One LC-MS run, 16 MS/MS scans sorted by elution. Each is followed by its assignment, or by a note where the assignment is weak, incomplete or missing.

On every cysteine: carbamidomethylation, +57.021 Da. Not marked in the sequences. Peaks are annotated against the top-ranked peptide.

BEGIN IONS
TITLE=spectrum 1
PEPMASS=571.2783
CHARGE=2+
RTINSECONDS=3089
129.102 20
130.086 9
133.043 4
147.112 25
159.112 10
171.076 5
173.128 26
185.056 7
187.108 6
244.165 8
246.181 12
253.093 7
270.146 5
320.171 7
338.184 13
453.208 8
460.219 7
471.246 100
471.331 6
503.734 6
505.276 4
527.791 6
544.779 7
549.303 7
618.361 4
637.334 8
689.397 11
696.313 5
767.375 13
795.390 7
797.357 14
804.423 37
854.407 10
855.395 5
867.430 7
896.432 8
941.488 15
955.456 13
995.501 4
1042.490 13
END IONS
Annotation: 147.11 [y1 +K]; 244.17 [y2 +P]; 549.30 [y5 +GTF]; 767.38 [y7 +SM]; 854.41 [y8 +S]; 955.46 [y9 +T]; 1042.49 [y10 +S]; 187.11 [b2 +VS]; 129.10 [y1-H2O]; 130.09 [y1-NH3]; 270.15 [b3-H2O]; 159.11 [a2]
Peptide call: VSTSSMGTFPK
Posterior probability: 99%

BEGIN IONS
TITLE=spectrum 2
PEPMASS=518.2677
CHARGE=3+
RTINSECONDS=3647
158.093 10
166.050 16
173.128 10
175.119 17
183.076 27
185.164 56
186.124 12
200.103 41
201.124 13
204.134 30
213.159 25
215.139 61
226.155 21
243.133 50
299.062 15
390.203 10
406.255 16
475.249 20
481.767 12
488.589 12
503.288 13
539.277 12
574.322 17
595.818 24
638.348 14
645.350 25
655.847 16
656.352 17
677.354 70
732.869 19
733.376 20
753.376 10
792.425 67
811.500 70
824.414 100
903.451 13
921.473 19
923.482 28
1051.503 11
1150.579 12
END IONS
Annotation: 204.13 [y2 +GK]; 481.77 [y8²⁺]; 539.28 [y9²⁺ +D]; 595.82 [y10²⁺ +I]; 677.35 [y11²⁺ +Y]; 200.10 [b2 +AQ]; 186.12 [y2-H2O]; 732.87 [y12-NH3²⁺]; 183.08 [b2-NH3]; 733.38 [y12-NH3²⁺+i]
Peptide call: AQYIDRPVCFVGK
Posterior probability: 90%

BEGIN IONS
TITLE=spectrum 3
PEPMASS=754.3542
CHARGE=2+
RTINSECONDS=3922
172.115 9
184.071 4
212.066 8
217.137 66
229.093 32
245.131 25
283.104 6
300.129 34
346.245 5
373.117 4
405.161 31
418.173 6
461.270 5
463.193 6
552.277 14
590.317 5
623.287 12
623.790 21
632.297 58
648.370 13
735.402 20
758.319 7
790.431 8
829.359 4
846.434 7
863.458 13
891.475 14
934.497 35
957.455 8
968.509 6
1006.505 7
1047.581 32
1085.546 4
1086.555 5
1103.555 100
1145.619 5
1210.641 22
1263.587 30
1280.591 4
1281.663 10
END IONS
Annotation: 346.25 [y3 +AKK]; 461.27 [y4 +D]; 590.32 [y5 +E]; 790.43 [y7 +SL]; 891.48 [y8 +T]; 1006.51 [y9 +D]; 1103.56 [y10 +P]; 552.28 [y10²⁺]; 1263.59 [y11 +C]; 632.30 [y11²⁺]; 245.13 [b2 +MI]; 405.16 [b3 +C]; 1085.55 [y10-H2O]; 623.29 [y11-H2O²⁺]; 623.79 [y11-NH3²⁺]; 217.14 [a2]; 373.12 [int CPD]; 1086.56 [y10-H2O+i]
Peptide call: MICPDTSLEDAKK
Posterior probability: 99%

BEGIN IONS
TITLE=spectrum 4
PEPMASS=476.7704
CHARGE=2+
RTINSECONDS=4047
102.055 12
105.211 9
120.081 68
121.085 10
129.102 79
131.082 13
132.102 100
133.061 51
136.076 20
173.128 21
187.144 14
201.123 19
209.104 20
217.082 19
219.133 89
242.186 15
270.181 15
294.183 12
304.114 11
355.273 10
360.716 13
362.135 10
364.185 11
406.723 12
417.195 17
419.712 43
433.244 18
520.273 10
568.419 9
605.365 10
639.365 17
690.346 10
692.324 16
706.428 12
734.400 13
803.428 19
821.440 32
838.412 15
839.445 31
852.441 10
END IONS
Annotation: 132.10 [y1 +L]; 219.13 [y2 +S]; 839.45 [y7]; 242.19 [b2 +IK]; 355.27 [b3 +L]; 605.37 [b5 +YS]; 734.40 [b6 +E]; 821.44 [b7 +S]; 201.12 [y2-H2O]; 417.20 [y4-H2O]; 294.18 [b5-H2O²⁺]; 803.43 [b7-H2O]; 217.08 [int SE]; 304.11 [int SES]; 364.19 [int LYS]; 102.06 [imm E]; 136.08 [imm Y]
Peptide call: IKLYSESL
Posterior probability: 99%

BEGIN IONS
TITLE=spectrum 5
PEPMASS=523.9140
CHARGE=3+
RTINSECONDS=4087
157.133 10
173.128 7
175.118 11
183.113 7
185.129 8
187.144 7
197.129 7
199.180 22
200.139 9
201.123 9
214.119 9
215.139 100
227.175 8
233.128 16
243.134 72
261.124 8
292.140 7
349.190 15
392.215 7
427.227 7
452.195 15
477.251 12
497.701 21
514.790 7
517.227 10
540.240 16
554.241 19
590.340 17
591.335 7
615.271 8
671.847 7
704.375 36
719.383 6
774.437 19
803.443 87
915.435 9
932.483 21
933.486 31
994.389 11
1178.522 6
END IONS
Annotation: 392.22 [y3 +PYI]; 517.23 [b4]; 994.39 [b8]; 497.70 [b8²⁺]; 554.24 [b9²⁺ +I]; 1178.52 [b10 +A]
Peptide call: HHNQPYCGIAPYI
Posterior probability: 70%

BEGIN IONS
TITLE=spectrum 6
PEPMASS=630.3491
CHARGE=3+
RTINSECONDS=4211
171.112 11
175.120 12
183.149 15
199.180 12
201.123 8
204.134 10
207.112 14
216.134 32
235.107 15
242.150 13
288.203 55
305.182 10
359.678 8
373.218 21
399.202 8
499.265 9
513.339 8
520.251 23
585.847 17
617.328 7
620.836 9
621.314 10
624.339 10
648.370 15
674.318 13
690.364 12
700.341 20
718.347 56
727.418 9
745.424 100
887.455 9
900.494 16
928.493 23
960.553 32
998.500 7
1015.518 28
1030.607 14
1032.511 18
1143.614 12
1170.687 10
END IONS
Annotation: 204.13 [y2 +GK]; 305.18 [y3 +T]; 648.37 [y6 +PVF]; 745.42 [y7 +P]; 373.22 [y7²⁺]; 960.55 [y9 +SK]; 1170.69 [y11 +PI]; 585.85 [y11²⁺]; 520.25 [b4]; 718.35 [b6 +PT]; 359.68 [b6²⁺]; 928.49 [b8 +PI]; 1015.52 [b9 +S]; 1143.61 [b10 +K]; 620.84 [b11²⁺ +P]; 727.42 [y7-H2O]; 700.34 [b6-H2O]; 399.20 [b7-H2O²⁺]; 998.50 [b9-NH3]; 900.49 [a8]; 624.34 [p-NH3³⁺]; 201.12 [int IS]; 216.13 [int SK]
Peptide call: DRTFPTPISKPPVFTGK selected as M+1
Posterior probability: 99%

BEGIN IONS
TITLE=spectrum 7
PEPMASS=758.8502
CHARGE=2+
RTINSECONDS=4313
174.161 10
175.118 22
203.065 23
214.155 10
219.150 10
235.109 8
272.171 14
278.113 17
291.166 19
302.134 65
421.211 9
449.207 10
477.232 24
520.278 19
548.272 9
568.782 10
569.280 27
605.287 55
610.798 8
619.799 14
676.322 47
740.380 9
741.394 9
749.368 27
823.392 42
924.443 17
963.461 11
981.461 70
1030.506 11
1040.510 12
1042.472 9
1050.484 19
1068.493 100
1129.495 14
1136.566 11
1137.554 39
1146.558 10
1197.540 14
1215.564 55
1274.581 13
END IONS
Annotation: 291.17 [y3 +SGK]; 477.23 [y5 +GE]; 548.27 [y6 +A]; 605.29 [y7 +G]; 676.32 [y8 +A]; 823.39 [y9 +F]; 924.44 [y10 +T]; 981.46 [y11 +G]; 1068.49 [y12 +S]; 1215.56 [y13 +F]; 203.07 [b2 +SD]; 302.13 [b3 +V]; 449.21 [b4 +F]; 963.46 [y11-H2O]; 1050.48 [y12-H2O]; 1197.54 [y13-H2O]; 421.21 [a4]; 235.11 [int FS]
Peptide call: SDVFSGTFAGAGESGK
Posterior probability: 99%

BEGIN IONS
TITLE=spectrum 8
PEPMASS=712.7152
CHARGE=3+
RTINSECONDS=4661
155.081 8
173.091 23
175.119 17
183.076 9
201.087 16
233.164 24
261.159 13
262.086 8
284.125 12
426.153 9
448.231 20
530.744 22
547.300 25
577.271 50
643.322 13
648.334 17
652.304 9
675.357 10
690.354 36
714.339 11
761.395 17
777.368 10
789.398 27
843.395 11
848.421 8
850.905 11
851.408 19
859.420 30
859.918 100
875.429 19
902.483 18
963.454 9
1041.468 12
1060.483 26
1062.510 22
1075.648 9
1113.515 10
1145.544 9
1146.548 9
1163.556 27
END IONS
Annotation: 175.12 [y1 +R]; 648.33 [y6]; 777.37 [y7 +E]; 848.42 [y8 +A]; 963.45 [y9 +D]; 1060.48 [y10 +P]; 530.74 [y10²⁺]; 1075.65 [b11]; 1113.52 [y11-H2O]
Peptide call: IGVAKPLPIDAPDAESVAESR selected as M+1
Posterior probability: 90%

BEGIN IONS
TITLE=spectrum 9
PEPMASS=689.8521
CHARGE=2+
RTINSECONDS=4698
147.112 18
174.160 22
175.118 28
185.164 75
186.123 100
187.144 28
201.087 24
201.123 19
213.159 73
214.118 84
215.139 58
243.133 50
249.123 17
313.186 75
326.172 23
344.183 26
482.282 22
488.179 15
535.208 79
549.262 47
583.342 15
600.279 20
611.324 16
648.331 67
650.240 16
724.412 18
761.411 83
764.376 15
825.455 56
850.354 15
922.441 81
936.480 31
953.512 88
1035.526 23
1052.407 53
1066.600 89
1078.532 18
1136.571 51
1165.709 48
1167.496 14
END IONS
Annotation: 147.11 [y1 +K]; 764.38 [y8]; 1078.53 [y12]; 201.09 [b2 +EA]; 201.12 [y2-NH3]
Peptide call: EAVSGGIMGAVGMAK selected as M+1
Posterior probability: 50%
Close rivals: IETLCASCLALK (confidence 25%)
The fragments do not clearly separate these candidates.

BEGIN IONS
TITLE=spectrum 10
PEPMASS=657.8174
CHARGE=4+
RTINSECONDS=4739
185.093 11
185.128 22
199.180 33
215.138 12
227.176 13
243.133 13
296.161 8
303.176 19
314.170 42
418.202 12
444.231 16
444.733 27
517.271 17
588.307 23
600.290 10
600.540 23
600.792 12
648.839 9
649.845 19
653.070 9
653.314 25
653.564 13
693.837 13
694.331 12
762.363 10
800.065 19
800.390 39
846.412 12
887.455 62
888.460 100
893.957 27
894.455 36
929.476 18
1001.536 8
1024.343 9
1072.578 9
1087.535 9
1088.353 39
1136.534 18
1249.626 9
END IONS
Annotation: 846.41 [y13²⁺]; 800.07 [y19³⁺]; 600.29 [y19⁴⁺]; 653.07 [p-H2O⁴⁺]; 653.31 [p-NH3⁴⁺]; 600.54 [y19⁴⁺+i]; 600.79 [y19⁴⁺+2i]; 653.56 [p-NH3⁴⁺+i]
Peptide call: QTPQESQHTESLEEEWIPFRR selected as M+1
Posterior probability: 25%

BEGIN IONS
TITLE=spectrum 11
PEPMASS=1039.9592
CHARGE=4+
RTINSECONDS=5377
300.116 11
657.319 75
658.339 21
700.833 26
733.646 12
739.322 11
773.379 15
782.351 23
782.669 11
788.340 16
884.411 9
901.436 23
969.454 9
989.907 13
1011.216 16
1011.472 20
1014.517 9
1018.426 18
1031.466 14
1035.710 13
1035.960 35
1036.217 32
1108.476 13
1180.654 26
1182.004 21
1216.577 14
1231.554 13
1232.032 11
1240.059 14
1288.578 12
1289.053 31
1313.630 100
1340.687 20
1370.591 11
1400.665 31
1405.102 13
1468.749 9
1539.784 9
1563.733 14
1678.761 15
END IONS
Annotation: 773.38 [y7]; 901.44 [y8 +Q]; 1014.52 [y9 +I]; 1216.58 [y11 +SD]; 1313.63 [y12 +P]; 657.32 [y12²⁺]; 1400.67 [y13 +S]; 700.83 [y13²⁺]; 1563.73 [y14 +Y]; 1678.76 [y15 +D]; 1240.06 [b23²⁺]; 884.41 [y8-NH3]; 1018.43 [b19-NH3²⁺]; 1182.00 [b22-NH3²⁺]; 1289.05 [b24-NH3²⁺]; 1370.59 [b25-NH3²⁺]; 1035.71 [p-NH3⁴⁺]; 300.12 [int PSD]; 1035.96 [p-NH3⁴⁺+i]; 1036.22 [p-NH3⁴⁺+2i]
Peptide call: QS[Phospho]PDHPTVGASMLHITENGPTEVDYSPSDIQDSSLSHK
Posterior probability: 30%
Close rivals: QSPDHPTVGAS[Phospho]MLHITENGPTEVDYSPSDIQDSSLSHK (confidence 5%)
The doubt is over which residue is modified.

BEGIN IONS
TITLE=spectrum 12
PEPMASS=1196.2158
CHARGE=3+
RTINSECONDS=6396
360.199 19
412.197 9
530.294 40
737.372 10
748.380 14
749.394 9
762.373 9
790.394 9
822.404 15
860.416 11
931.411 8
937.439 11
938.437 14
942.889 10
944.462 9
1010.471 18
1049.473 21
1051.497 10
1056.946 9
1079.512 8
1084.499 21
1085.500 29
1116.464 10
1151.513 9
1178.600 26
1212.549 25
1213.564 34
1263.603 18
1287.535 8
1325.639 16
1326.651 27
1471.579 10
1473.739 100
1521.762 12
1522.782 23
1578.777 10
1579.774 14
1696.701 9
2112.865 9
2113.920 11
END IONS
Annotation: 530.29 [y5]; 1049.47 [y10]; 1263.60 [y12 +TI]; 1473.74 [y14 +PI]; 737.37 [y14²⁺]; 1010.47 [b9]; 1471.58 [b13]; 1696.70 [b15 +PQ]; 2112.87 [b18 +WMV]; 1056.95 [b18²⁺]; 1212.55 [b21²⁺ +PIT]; 412.20 [int PQW]
Peptide call: KFCASGPYVGEDCPQWMVPITISTSEDPSQAK selected as M+1
Posterior probability: 90%

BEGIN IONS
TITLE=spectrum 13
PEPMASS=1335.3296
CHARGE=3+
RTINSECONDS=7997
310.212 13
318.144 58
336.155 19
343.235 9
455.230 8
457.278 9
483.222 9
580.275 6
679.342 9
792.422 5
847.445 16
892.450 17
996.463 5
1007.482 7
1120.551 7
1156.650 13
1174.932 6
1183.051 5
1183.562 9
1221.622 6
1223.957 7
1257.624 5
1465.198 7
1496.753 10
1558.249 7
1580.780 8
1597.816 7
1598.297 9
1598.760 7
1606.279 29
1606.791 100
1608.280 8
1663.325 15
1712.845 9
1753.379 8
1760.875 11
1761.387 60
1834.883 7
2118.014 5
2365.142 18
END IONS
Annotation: 343.24 [y3 +PVK]; 457.28 [y4 +N]; 892.45 [y8]; 1007.48 [y9 +D]; 1120.55 [y10 +L]; 1221.62 [y11 +T]; 1496.75 [y13 +FQ]; 1712.85 [y15 +TD]; 2365.14 [y21]; 1183.05 [y21²⁺]; 1465.20 [y26²⁺]; 1558.25 [y28²⁺ +SV]; 1606.79 [y29²⁺ +P]; 1663.33 [y30²⁺ +L]; 1761.39 [y32²⁺ +PV]; 1834.88 [y33²⁺ +F]; 336.16 [b3 +STF]; 483.22 [b4 +F]; 580.28 [b5 +P]; 679.34 [b6 +V]; 792.42 [b7 +L]; 1598.30 [y29-NH3²⁺]; 318.14 [b3-H2O]; 455.23 [a4]; 310.21 [int PVL]; 1183.56 [y21²⁺+i]
Peptide call: STFFPVLPSVQN[Deamidated]LAHPPEVVMTDFQTLDGSQYNPVK
Posterior probability: 50%
Close rivals: STFFPVLPSVQ[Deamidated]NLAHPPEVVMTDFQTLDGSQYNPVK (confidence 30%)
The doubt is over which residue is modified.

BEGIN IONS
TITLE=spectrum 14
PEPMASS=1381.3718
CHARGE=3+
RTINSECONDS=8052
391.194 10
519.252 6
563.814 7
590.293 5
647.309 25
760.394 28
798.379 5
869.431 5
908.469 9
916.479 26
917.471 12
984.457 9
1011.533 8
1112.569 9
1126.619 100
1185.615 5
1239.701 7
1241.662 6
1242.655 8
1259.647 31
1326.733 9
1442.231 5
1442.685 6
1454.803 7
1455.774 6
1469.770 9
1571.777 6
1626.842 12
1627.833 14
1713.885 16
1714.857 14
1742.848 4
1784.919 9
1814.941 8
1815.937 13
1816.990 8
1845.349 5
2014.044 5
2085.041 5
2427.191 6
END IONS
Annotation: 391.19 [y3 +SER]; 519.25 [y4 +Q]; 590.29 [y5 +A]; 647.31 [y6 +G]; 760.39 [y7 +L]; 916.48 [y9 +GV]; 1126.62 [y11 +PI]; 563.81 [y11²⁺]; 1239.70 [y12 +L]; 1326.73 [y13 +S]; 1454.80 [y14 +Q]; 1626.84 [y16 +GD]; 1713.89 [y17 +S]; 1784.92 [y18 +A]; 2014.04 [y38²⁺]; 1011.53 [b9]; 1112.57 [b10 +T]; 1259.65 [b11 +F]; 1469.77 [b13 +PI]; 1814.94 [b16 +SEE]; 2427.19 [b22]; 1241.66 [b11-H2O]; 1442.69 [b27-NH3²⁺]; 1242.66 [b11-H2O+i]; 1627.83 [y16+i]; 1815.94 [b16+i]
Peptide call: IKEEPVSDITFPISEELEADLASGDQSLPIGVLGAQSER selected as M+2
Posterior probability: 95%

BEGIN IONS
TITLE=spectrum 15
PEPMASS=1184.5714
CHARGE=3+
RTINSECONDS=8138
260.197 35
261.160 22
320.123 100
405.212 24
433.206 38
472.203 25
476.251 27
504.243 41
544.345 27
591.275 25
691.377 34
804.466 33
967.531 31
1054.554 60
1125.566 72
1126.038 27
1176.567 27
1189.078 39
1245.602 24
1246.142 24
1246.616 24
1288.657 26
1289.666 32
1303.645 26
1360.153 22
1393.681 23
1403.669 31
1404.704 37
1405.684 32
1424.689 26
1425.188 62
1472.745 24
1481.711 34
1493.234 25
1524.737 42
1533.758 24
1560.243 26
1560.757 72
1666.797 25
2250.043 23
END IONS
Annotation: 260.20 [y2 +IK]; 544.35 [y5 +NGI]; 691.38 [y6 +M[Oxidation]]; 804.47 [y7 +I]; 967.53 [y8 +Y]; 1054.55 [y9 +S]; 1288.66 [y11 +YA]; 1403.67 [y12 +D]; 1189.08 [y21²⁺]; 1245.60 [y22²⁺ +I]; 1360.15 [y24²⁺ +ND]; 1424.69 [y25²⁺ +E]; 1524.74 [y27²⁺ +SL]; 1560.24 [y28²⁺ +A]; 320.12 [b3 +GDF]; 433.21 [b4 +L]; 504.24 [b5 +A]; 591.28 [b6 +S]; 1303.65 [b12]; 405.21 [a4]; 476.25 [a5]; 261.16 [int FL]; 472.20 [int LEND]; 1289.67 [y11+i]; 1425.19 [y25²⁺+i]; 1560.76 [y28²⁺+i]
Peptide call: GDFLASLENDIKPAFGTN[Deamidated]QEDYASYIM[Oxidation]NGIIK
Posterior probability: 60%
Close rivals: GDFLASLENDIKPAFGTNQ[Deamidated]EDYASYIM[Oxidation]NGIIK (confidence 25%)
The doubt is over which residue is modified.

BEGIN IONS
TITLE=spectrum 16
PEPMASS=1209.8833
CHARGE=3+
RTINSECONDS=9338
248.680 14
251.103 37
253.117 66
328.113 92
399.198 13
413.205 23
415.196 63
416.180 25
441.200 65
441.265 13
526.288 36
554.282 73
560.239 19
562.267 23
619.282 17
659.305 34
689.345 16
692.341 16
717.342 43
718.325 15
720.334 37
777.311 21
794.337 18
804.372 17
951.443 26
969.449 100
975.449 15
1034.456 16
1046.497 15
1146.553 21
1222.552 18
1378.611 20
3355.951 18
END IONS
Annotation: 253.12 [y2 +SF]; 416.18 [y3 +Y]; 969.45 [y8]; 415.20 [b3 +DIW]; 562.27 [b4 +F]; 619.28 [b5 +G]; 720.33 [b6 +T]; 1378.61 [b12]; 951.44 [y8-H2O]; 692.34 [a6]; 328.11 [int PDD]; 554.28 [int PDDLL]; 659.31 [int PEGEFV]; 717.34 [int PDDLLY]
Peptide call: DIWFGTPEGEFVSMGVISDGNSYGIPDDLLYSF
Posterior probability: 90%

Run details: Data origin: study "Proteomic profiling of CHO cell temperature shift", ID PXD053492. The sample analysed here came from Cricetulus griseus. The sample: strain: CHO-K1 (monoclonal antibody producing); material: cells; medium: SFM-II; treatment: 37 °C (no shift). The sample was digested using trypsin. Peptides were fragmented with HCD and the spectra were recorded on Orbitrap Eclipse.